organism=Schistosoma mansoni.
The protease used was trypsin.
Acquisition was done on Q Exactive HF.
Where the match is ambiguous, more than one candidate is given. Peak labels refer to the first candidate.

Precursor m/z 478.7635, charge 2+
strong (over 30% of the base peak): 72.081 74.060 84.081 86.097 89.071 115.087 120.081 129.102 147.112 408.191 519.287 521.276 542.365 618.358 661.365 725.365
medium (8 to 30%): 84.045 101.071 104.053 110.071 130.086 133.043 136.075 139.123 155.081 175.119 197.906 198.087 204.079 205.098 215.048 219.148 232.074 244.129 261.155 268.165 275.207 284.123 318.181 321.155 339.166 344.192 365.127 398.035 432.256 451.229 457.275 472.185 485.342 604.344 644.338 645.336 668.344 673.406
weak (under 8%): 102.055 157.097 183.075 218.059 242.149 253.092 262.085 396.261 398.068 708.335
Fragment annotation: 147.112 (y1); 275.207 (y2); 485.342 (y4); 542.365 (y5); 673.406 (y6); 183.075 (b2); 284.123 (b3); 472.185 (b5); 129.102 (y1-H2O); 130.086 (y1-NH3); 84.045 (a1); 155.081 (a2); 268.165 (internal GPL); 396.261 (internal GPLK); 74.060 (T immonium); 84.081 (K-NH3 immonium); 86.097 (L/I immonium); 101.071 (Q immonium); 104.053 (M immonium)
Match: (pyro)-QATMGPLKK (99%)
Mods: cyclisation to pyroglutamate on the N-terminus
Chemical formula: C42H73N11O12S
Calculated monoisotopic mass: 955.5161 Da
Explained intensity: 34%
Cleavages seen: 6 of 8
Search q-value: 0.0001
Protein's organism: Schistosoma mansoni
Neutral mass: 955.512 Da
Probable second peptide in the scan: AC(cam)GFLM(ox)NK/2 at m/z 478.72, with 232.074 (b2); 261.155 (y2); 408.191 (y3); 521.276 (y4); 668.344 (y5); 725.365 (y6)